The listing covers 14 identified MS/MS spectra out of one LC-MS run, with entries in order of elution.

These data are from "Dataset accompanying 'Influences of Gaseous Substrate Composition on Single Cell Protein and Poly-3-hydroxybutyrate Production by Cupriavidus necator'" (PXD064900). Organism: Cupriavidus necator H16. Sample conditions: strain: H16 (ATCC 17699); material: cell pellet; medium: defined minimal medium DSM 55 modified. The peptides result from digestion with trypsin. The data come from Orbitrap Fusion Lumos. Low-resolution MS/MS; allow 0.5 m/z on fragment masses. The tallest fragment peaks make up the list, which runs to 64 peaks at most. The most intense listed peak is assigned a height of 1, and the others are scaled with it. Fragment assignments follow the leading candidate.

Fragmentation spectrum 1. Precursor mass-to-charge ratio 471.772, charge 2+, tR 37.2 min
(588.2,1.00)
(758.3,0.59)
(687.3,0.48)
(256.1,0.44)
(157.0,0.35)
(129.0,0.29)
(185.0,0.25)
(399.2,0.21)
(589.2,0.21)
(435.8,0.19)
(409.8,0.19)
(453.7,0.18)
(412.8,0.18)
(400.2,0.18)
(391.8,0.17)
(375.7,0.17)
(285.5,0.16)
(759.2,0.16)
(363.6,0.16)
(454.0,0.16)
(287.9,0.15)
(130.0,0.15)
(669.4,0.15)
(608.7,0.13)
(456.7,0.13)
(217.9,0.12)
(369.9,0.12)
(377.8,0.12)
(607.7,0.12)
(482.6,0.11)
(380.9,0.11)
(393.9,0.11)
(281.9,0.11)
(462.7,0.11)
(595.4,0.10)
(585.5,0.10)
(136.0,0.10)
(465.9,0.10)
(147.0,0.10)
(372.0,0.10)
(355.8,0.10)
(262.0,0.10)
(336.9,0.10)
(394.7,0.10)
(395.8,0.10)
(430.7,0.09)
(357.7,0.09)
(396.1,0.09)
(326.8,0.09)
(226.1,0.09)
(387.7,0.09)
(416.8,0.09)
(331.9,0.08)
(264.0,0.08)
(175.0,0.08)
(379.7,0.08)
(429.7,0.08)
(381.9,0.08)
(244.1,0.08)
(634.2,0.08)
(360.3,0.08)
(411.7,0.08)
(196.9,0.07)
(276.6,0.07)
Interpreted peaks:
| m/z | ion |
|---|---|
| 588.2 | y5 |
| 758.3 | y7 |
| 687.3 | y6 |
| 256.1 | b3 |
| 157.0 | a2 or y1-H2O |
| 185.0 | b2 |
| 589.2 | y5 M+1 |
| 400.2 | y3 |
| 759.2 | y7 M+1 |
| 462.7 | precursor-H2O++ |
| 175.0 | y1 |
| 379.7 | y7++ |
| 244.1 | y4++ |
Call: ALAVTSPQR
Posterior probability: 0.99
PTMs: none
Calculated mass: 941.5294 Da
Taxon: Cupriavidus necator
Order taken from the database: A1-L2, P7-Q8

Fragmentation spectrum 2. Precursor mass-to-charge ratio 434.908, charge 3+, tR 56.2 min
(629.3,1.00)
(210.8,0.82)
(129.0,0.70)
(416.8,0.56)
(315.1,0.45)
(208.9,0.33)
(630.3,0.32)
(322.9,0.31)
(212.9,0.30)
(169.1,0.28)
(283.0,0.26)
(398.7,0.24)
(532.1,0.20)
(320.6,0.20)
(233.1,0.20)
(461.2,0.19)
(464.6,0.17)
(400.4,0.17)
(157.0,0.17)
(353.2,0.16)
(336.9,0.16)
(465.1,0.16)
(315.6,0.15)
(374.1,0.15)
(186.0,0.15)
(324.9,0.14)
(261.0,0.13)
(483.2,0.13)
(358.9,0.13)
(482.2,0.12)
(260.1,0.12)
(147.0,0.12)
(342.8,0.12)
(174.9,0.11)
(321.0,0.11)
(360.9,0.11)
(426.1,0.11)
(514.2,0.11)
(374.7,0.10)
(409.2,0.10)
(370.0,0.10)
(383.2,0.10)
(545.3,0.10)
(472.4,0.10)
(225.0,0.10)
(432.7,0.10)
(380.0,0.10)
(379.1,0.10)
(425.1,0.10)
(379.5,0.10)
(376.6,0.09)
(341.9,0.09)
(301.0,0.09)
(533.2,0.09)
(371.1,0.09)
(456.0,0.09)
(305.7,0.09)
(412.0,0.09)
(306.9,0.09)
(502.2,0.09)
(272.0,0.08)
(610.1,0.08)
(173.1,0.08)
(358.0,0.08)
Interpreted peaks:
| m/z | ion |
|---|---|
| 629.3 | y6 |
| 129.0 | y1-H2O |
| 315.1 | y6++ |
| 630.3 | y6 M+1 |
| 233.1 | a2 |
| 461.2 | y4 |
| 465.1 | y9++ or b9++ |
| 374.1 | y3 or b3 |
| 261.0 | b2 |
| 260.1 | y2 |
| 147.0 | y1 |
Call: M(+15.99)LLDGKPASNLK
Posterior probability: 0.99
PTMs: oxidation on M1
Calculated mass: 1301.7013 Da
Taxon: Cupriavidus necator
Order taken from the database: M1-L2, L3-K6, P7-A8, S9-N10

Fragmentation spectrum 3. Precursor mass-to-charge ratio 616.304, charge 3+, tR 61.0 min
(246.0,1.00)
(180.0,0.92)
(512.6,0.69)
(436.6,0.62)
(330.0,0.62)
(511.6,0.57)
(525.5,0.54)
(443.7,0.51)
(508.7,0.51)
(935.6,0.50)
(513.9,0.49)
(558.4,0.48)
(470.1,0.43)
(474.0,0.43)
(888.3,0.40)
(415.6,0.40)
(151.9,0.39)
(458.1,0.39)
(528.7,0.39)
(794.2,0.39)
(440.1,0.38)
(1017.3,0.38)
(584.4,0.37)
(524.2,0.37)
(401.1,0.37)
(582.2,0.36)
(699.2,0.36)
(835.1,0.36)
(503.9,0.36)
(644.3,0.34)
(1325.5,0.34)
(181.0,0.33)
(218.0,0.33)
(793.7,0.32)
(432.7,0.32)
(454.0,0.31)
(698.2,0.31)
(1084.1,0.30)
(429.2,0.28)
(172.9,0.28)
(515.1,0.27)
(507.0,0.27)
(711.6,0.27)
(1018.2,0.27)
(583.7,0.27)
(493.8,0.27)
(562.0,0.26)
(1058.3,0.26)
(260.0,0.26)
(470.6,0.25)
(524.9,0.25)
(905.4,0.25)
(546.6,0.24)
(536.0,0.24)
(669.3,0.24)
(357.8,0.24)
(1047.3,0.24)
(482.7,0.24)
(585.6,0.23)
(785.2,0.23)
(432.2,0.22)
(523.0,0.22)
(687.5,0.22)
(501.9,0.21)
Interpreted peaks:
| m/z | ion |
|---|---|
| 246.0 | y2 |
| 458.1 | y4 |
| 794.2 | y15++ |
| 1017.3 | y10 |
| 524.2 | b9++ |
| 401.1 | y8++ |
| 454.0 | y13+++ |
| 515.1 | b9-H2O++ or b9-NH3++ |
| 1018.2 | y10 M+1 |
Call: LM(+15.99)NIENVTDASGKPDAR
Posterior probability: 0.90
PTMs: oxidation on M2
Calculated mass: 1845.8891 Da
Taxon: Cupriavidus necator
Order taken from the database: L1-M2, N3-I4, E5-V7, T8-D9, A10-K13, P14-D15, A16-R17

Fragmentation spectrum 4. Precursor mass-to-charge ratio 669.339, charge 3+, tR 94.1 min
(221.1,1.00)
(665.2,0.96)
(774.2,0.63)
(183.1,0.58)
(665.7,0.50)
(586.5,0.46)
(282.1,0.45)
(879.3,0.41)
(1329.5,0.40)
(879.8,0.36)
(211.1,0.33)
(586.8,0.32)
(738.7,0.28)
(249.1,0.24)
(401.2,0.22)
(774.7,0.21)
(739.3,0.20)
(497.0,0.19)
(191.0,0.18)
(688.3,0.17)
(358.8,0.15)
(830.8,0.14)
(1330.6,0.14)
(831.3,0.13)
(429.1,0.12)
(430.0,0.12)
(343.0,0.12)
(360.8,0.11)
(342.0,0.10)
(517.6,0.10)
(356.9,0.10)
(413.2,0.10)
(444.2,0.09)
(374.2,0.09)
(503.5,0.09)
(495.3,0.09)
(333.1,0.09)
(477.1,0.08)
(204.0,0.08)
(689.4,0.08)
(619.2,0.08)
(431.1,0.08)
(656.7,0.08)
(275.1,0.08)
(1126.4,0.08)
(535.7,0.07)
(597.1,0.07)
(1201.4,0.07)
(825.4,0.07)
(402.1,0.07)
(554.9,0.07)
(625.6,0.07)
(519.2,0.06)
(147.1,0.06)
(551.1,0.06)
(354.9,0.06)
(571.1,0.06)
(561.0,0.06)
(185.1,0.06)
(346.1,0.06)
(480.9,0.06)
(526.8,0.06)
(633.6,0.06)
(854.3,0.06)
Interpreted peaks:
| m/z | ion |
|---|---|
| 221.1 | a2 |
| 665.2 | y12++ |
| 586.5 | y16+++ |
| 879.3 | y16++ |
| 1329.5 | y12 |
| 738.7 | y13++ |
| 249.1 | b2 |
| 774.7 | y14++ |
| 688.3 | y7 or b12++ |
| 830.8 | y15++ |
| 1330.6 | y12 M+1 |
| 413.2 | y8++ |
| 444.2 | y12+++ |
| 374.2 | y4 |
| 204.0 | y2 |
| 275.1 | y3 |
| 825.4 | y8 |
| 147.1 | y1 |
| 346.1 | b3 |
Call: TFPLAFPEDYHGKEVAGK
Posterior probability: 0.99
PTMs: none
Calculated mass: 2004.9945 Da
Taxon: Cupriavidus necator
Order taken from the database: T1-F2, P7-Y10, H11-E14

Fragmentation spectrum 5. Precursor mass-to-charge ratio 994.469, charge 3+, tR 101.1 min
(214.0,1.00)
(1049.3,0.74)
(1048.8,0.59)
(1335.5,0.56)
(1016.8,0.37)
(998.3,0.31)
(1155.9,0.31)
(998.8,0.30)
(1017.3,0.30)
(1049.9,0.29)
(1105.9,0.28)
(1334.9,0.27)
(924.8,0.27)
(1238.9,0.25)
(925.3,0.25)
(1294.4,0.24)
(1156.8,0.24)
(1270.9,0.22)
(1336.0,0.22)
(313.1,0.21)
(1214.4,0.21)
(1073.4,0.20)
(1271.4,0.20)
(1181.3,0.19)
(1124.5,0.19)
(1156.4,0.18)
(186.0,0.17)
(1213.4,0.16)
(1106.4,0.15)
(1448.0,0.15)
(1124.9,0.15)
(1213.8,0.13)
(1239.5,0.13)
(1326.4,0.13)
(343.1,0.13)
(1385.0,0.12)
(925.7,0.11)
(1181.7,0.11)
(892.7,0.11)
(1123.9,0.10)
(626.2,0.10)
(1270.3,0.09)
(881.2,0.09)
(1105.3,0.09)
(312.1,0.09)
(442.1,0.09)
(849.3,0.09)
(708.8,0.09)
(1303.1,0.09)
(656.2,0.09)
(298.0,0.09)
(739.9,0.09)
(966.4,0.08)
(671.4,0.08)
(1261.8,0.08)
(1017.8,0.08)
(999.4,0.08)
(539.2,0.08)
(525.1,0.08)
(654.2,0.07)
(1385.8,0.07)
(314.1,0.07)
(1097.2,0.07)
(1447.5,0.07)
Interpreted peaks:
| m/z | ion |
|---|---|
| 214.0 | b2 |
| 1049.3 | y19++ |
| 1335.5 | y24++ |
| 998.3 | y18++ |
| 1155.9 | y21++ |
| 1105.9 | y20++ |
| 924.8 | y17++ |
| 1270.9 | y23++ |
| 313.1 | b3 |
| 186.0 | a2 |
| 1213.4 | y22++ |
| 1106.4 | y10 |
| 1385.0 | y25++ |
| 442.1 | b4 |
| 739.9 | y13++ |
| 671.4 | b6 |
| 1261.8 | y23-H2O++ |
| 539.2 | b5-NH3 |
| 654.2 | b6-NH3 |
Call: VNVENDTLTFSPADESREANALQGTM(+15.99)R
Posterior probability: 0.90
PTMs: oxidation on M26
Calculated mass: 2980.3832 Da
Taxon: Cupriavidus necator
Order taken from the database: V1-N2, S11-D14, E15-R17, E18-R27

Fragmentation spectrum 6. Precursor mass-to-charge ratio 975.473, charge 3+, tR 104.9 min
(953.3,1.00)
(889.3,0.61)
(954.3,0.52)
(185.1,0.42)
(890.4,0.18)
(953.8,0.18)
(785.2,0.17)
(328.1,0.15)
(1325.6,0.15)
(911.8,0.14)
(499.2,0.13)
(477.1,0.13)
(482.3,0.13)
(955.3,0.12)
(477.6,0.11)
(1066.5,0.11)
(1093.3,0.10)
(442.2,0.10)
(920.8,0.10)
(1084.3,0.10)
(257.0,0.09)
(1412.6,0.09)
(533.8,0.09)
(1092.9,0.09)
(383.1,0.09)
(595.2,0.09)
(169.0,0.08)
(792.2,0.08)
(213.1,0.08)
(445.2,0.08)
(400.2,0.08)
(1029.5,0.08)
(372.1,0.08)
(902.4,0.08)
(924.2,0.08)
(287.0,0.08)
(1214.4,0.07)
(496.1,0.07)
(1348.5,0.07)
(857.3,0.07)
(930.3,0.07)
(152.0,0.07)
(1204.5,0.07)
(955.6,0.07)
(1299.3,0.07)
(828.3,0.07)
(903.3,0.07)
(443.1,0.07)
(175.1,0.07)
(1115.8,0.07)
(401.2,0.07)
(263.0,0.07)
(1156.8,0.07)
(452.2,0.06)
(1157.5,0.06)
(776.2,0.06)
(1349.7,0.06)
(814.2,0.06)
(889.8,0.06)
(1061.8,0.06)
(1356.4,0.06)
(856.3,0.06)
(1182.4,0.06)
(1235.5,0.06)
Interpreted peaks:
| m/z | ion |
|---|---|
| 953.3 | y8 |
| 185.1 | a2 |
| 785.2 | y6 |
| 328.1 | b3 |
| 1325.6 | y12 |
| 499.2 | b5 |
| 477.1 | y8++ |
| 1066.5 | y9 |
| 1093.3 | y20++ |
| 442.2 | b4 |
| 920.8 | b18-H2O++ |
| 1412.6 | y13 |
| 533.8 | y9++ |
| 595.2 | b6-NH3 |
| 213.1 | b2 |
| 1029.5 | a10 |
| 930.3 | b18++ |
| 1204.5 | y22-H2O++ |
| 1299.3 | y24++ |
| 175.1 | y1 |
| 1156.8 | y21++ |
| 452.2 | y3 |
| 1356.4 | y25++ |
| 856.3 | y7 |
Call: LVDNGIQGM(+15.99)LGHFNSGTTIPASM(+15.99)VYNR
Posterior probability: 0.99
PTMs: oxidation on M9 and oxidation on M23
Calculated mass: 2923.3957 Da
Taxon: Cupriavidus necator
Order taken from the database: L1-V2, G8-N14, G16-T18, S22-V24, Y25-N26

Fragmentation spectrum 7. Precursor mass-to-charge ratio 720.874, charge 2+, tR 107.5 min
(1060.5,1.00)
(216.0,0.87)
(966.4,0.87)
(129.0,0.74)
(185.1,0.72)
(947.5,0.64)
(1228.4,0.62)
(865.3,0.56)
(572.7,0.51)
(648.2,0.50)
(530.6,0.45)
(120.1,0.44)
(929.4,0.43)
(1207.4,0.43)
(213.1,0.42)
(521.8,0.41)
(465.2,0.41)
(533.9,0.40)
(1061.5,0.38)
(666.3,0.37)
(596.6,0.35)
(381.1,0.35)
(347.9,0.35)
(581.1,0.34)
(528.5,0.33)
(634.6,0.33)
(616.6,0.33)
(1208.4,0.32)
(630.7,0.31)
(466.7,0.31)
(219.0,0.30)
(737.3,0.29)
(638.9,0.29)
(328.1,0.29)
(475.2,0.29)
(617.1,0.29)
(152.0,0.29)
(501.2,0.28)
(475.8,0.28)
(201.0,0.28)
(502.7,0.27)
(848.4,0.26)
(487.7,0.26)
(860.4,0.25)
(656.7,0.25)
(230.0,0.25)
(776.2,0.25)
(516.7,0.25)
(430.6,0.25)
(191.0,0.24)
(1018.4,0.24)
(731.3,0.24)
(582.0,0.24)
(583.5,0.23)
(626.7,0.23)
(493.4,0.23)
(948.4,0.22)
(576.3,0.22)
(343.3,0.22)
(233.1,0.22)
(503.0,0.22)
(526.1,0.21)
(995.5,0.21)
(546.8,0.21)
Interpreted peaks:
| m/z | ion |
|---|---|
| 1060.5 | b10 |
| 185.1 | a2 |
| 947.5 | b9 |
| 1228.4 | y12 |
| 120.1 | imm. F |
| 929.4 | b9-H2O |
| 1207.4 | b11 |
| 213.1 | b2 |
| 1061.5 | b10 M+1 |
| 381.1 | y4 |
| 581.1 | y6 |
| 1208.4 | b11 M+1 |
| 860.4 | b8 |
| 430.6 | b8++ |
| 948.4 | b9 M+1 |
Call: IVKGDSIM(+15.99)SLFAGS
Posterior probability: 0.90
PTMs: oxidation on M8
Calculated mass: 1439.7330 Da
Taxon: Cupriavidus necator
Order taken from the database: I1-V2, K3-M8, A12-S14

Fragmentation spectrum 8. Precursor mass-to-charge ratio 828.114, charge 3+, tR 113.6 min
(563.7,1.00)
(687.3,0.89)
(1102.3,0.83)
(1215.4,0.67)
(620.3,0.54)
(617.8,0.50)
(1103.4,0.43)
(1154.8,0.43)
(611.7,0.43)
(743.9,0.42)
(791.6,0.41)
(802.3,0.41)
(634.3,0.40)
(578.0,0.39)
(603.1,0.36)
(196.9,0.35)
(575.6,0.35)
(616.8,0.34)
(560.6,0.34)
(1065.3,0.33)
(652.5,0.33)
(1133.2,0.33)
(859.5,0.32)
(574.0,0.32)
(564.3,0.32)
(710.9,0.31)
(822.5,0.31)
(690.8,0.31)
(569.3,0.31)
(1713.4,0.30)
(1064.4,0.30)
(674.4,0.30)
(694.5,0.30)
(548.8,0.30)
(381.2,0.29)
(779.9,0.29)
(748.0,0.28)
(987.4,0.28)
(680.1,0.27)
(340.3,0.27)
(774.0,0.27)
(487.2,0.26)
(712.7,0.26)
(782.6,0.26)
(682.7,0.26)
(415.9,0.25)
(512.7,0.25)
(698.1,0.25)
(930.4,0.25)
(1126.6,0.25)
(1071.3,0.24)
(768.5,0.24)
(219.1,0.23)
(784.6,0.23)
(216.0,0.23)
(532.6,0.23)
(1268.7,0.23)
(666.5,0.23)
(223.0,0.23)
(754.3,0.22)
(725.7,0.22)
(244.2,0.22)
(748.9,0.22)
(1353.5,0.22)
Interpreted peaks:
| m/z | ion |
|---|---|
| 687.3 | y7 |
| 1102.3 | y12 |
| 1215.4 | y13 |
| 1103.4 | y12 M+1 |
| 1154.8 | b23++ |
| 802.3 | y8 |
| 634.3 | b11++ |
| 578.0 | b10++ |
| 859.5 | y9 |
| 690.8 | b12++ |
| 569.3 | b5 |
| 381.2 | b3-H2O |
| 987.4 | y11 |
| 930.4 | y10 |
| 1126.6 | a10 or b22++ |
Call: RIEIGKENTIIIDGAGDAAAIEGR
Posterior probability: 0.99
PTMs: none
Calculated mass: 2481.3187 Da
Taxon: Cupriavidus necator
Order taken from the database: R1-G5, K6-I10, A18-G23

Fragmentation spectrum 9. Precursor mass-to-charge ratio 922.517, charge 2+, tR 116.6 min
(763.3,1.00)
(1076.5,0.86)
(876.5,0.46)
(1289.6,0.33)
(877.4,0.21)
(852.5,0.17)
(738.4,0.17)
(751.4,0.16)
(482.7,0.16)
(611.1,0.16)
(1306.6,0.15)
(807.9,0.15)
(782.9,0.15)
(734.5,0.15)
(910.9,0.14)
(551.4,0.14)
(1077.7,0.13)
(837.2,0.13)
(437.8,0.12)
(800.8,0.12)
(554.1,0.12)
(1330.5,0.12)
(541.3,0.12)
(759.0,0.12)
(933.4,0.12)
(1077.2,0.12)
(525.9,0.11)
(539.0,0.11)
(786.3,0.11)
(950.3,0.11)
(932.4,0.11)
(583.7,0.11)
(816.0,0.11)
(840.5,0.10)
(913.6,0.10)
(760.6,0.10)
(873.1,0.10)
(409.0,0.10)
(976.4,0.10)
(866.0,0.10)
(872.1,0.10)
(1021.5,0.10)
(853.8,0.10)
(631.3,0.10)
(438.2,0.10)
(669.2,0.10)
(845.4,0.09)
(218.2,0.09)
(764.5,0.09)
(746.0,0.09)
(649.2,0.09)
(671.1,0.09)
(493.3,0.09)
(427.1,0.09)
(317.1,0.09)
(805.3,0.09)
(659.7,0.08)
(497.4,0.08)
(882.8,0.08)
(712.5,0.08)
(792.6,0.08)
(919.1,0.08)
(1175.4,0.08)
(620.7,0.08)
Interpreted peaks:
| m/z | ion |
|---|---|
| 763.3 | y7 |
| 1076.5 | y10 |
| 876.5 | y8 |
| 1289.6 | y12 |
| 877.4 | y8 M+1 |
| 852.5 | b8-NH3 |
| 751.4 | b7-NH3 |
| 539.0 | y10++ |
| 913.6 | precursor-H2O++ |
| 409.0 | b4-H2O |
| 866.0 | y16++ |
| 669.2 | b6 |
| 764.5 | y7 M+1 |
| 649.2 | y6-NH3 |
| 427.1 | b4 |
| 1175.4 | y11 |
Call: LLAEQNVTVLPGSYLAR
Posterior probability: 0.90
PTMs: none
Calculated mass: 1843.0203 Da
Taxon: Cupriavidus necator
Order taken from the database: L2-E4, T8-V9, P11-R17

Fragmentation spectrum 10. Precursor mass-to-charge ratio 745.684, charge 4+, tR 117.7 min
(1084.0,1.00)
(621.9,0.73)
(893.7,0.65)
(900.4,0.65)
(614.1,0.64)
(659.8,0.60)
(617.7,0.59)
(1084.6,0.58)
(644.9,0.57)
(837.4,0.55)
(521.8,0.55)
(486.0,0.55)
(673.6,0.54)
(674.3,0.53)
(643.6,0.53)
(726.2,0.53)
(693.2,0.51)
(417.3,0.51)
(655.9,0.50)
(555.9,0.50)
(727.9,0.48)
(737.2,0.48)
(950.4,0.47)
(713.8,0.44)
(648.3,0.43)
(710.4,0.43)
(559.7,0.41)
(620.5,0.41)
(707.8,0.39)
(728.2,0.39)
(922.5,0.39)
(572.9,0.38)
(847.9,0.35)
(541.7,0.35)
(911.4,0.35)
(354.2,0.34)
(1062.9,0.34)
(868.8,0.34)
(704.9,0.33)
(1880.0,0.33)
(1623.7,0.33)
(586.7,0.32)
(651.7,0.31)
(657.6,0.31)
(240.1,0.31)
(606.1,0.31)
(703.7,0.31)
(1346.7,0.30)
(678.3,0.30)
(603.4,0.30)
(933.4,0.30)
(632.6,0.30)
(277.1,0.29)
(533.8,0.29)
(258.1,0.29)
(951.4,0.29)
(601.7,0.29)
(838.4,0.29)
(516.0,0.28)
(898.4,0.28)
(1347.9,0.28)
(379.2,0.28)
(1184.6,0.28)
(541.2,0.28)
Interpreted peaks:
| m/z | ion |
|---|---|
| 1084.0 | y21++ |
| 900.4 | y8 |
| 837.4 | y16++ |
| 673.6 | y6 or b15-H2O++ |
| 868.8 | b27+++ |
| 1346.7 | y12 |
| 533.8 | y15-H2O+++ |
| 258.1 | y2-H2O |
| 1184.6 | y23++ |
| 541.2 | b12++ |
Call: ITGGQGVTVGPILLGAAKPVHILNPQATTR
Posterior probability: 0.90
PTMs: none
Calculated mass: 2978.7029 Da
Taxon: Cupriavidus necator
Order taken from the database: I1-V7, T8-V9, G10-I12, G15-K18, P19-I22, L23-A27, T28-R30

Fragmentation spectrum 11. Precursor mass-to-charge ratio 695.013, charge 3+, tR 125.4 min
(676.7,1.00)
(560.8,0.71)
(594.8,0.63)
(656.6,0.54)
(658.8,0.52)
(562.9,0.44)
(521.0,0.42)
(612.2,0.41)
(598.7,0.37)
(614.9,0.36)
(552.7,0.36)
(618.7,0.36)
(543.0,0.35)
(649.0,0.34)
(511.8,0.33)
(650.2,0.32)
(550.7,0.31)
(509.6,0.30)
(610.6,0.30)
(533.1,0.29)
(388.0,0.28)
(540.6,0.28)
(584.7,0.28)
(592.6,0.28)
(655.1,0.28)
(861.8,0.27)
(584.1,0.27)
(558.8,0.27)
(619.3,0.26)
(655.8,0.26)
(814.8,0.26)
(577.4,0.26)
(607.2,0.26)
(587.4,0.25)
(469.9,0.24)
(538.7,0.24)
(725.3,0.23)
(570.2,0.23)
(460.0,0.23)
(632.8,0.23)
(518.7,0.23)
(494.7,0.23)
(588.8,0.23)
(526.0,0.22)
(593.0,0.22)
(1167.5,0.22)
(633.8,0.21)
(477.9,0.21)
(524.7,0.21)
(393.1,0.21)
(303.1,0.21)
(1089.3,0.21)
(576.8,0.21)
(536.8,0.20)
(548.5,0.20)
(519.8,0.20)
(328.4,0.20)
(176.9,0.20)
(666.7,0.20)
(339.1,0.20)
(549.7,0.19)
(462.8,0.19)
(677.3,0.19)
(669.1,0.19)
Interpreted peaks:
| m/z | ion |
|---|---|
| 612.2 | y6 |
| 584.7 | y11++ |
| 655.8 | y13++ |
| 725.3 | y7 |
| 1167.5 | y11 |
| 303.1 | y3 |
Call: VGADGM(+15.99)NLAAIVETLGHDGAR
Posterior probability: 0.90
PTMs: oxidation on M6
Calculated mass: 2082.0164 Da
Taxon: Cupriavidus necator
Order taken from the database: V1-L8, I11-T14, G16-D18, G19-R21

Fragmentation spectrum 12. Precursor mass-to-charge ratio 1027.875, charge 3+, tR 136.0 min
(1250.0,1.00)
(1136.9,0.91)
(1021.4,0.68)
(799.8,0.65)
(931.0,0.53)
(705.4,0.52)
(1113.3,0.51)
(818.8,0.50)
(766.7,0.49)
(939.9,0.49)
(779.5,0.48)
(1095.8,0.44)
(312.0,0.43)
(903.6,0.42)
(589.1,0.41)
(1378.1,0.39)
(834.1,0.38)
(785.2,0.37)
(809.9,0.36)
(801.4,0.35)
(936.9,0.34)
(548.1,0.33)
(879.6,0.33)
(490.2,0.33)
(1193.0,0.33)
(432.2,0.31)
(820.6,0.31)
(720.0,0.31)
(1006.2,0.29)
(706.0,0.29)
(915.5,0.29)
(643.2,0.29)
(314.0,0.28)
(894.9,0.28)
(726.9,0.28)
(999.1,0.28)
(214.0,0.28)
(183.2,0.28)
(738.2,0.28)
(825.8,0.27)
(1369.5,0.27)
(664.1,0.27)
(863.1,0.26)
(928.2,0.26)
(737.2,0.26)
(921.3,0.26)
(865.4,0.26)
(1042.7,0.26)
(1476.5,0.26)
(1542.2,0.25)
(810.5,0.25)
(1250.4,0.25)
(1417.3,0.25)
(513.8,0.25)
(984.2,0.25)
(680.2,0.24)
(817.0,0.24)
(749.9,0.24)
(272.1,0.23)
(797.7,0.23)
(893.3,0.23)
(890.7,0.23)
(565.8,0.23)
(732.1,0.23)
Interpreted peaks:
| m/z | ion |
|---|---|
| 1250.0 | y25++ |
| 1136.9 | y23++ |
| 1113.3 | y11 |
| 1378.1 | y28++ |
| 834.1 | y25+++ or y17-H2O++ |
| 785.2 | y16++ |
| 1193.0 | y24++ |
| 1369.5 | b29++ or y28-H2O++ |
| 921.3 | b20++ |
| 1042.7 | y10 |
| 810.5 | b9 |
| 680.2 | b8-NH3 |
| 749.9 | y15++ |
Call: ALAAQGANIIVNGFGDADAAKAEIAQAGQGIR
Posterior probability: 0.90
PTMs: none
Calculated mass: 3080.6003 Da
Taxon: Cupriavidus necator
Order taken from the database: A1-A4, Q5-A7, I10-D16, D18-A20, E23-R32

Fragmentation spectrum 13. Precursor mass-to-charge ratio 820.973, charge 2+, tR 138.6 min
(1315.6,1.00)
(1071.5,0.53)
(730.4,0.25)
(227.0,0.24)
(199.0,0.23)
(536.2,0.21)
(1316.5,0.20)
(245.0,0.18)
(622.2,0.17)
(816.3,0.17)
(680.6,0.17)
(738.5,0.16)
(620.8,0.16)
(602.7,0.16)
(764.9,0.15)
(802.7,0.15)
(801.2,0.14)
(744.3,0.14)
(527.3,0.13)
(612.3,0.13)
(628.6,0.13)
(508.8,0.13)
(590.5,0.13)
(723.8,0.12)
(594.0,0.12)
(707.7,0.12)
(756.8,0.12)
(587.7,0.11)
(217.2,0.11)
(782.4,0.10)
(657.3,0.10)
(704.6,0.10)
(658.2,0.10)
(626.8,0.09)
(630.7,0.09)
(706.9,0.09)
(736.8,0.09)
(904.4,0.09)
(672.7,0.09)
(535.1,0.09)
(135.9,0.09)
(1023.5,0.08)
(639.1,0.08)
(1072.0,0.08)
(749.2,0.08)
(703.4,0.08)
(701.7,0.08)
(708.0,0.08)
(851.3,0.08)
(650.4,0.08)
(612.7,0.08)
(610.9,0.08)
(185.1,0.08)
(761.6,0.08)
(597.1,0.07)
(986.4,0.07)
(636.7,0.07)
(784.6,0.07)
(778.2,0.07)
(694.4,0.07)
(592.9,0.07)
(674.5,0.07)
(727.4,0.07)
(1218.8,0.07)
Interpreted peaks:
| m/z | ion |
|---|---|
| 1315.6 | y13 |
| 1071.5 | y11 |
| 227.0 | b2 |
| 199.0 | a2 |
| 536.2 | y11++ |
| 1316.5 | y13 M+1 |
| 816.3 | y8 |
Call: LIVPFPASGATDLLAR
Posterior probability: 0.99
PTMs: none
Calculated mass: 1639.9297 Da
Taxon: Cupriavidus necator
Order taken from the database: P4-F5, P6-S8, G9-R16

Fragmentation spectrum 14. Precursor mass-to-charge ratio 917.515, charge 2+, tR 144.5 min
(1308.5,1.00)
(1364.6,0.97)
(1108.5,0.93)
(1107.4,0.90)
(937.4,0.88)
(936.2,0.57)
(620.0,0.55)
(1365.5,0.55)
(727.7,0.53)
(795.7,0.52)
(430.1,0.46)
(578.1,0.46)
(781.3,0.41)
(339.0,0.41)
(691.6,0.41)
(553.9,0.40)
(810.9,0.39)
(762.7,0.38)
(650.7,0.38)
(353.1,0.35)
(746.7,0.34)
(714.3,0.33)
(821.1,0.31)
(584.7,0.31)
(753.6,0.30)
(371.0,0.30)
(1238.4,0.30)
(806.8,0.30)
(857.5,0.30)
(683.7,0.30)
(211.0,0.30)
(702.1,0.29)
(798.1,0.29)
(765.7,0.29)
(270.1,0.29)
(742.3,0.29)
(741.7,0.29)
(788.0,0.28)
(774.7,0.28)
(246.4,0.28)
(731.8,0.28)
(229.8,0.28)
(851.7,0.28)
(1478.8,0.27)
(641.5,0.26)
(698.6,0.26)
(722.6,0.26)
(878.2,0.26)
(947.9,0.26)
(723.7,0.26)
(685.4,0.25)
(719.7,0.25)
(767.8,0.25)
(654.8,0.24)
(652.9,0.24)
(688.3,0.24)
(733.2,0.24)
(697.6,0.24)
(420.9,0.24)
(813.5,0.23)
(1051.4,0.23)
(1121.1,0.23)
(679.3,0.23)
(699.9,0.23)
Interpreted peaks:
| m/z | ion |
|---|---|
| 1364.6 | y13 |
| 1107.4 | y10 |
| 936.2 | y8 |
| 1365.5 | y13 M+1 |
| 430.1 | y4 |
| 339.0 | b4-H2O |
| 654.8 | y12++ |
Call: VGVTLGSLGNPYFVALAR
Posterior probability: 0.90
PTMs: none
Calculated mass: 1833.0149 Da
Taxon: Cupriavidus necator
Order taken from the database: V1-L5, S7-L8, G9-N10, P11-V14, A15-R18